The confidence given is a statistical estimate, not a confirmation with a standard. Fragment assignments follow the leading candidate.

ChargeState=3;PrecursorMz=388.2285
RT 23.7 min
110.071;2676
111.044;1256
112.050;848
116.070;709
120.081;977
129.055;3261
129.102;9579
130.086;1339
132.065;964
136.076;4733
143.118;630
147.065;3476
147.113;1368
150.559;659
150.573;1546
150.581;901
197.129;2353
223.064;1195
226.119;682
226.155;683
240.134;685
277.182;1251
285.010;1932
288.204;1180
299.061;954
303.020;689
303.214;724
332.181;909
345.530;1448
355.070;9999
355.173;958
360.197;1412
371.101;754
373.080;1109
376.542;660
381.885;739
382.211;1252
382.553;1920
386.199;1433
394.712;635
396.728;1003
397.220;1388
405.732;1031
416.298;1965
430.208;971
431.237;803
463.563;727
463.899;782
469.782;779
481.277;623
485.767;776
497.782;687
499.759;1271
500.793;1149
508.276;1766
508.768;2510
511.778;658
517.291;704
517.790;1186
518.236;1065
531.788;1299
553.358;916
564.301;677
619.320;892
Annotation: 129.102 = y1-H2O, 110.071 = immonium H, 197.129 = a2, 416.298 = y3, 382.553 = precursor-NH3+++, 397.220 = y6-NH3++, 147.113 = y1, 130.086 = y1-NH3, 277.182 = y4++, 405.732 = y6++, 396.728 = y6-H2O++, 553.358 = y4, 469.782 = y7++, 303.214 = y2, 481.277 = b4
Shortlist: {"[Gln->pyro-Glu]-QLKQEHIRK": 0.99}
Precursor error: +1.6 ppm; Explained intensity: 30%; Protein match: Rho GTPase-activating protein 5 (ARHGAP5, Q13017); Residues whose order the peaks leave open: Q1-L2

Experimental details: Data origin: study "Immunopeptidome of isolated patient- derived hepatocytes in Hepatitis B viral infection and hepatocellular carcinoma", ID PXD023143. This sample is of Homo sapiens origin. Digestion protocol: none (no protease). Setup: Orbitrap Fusion Lumos, HCD.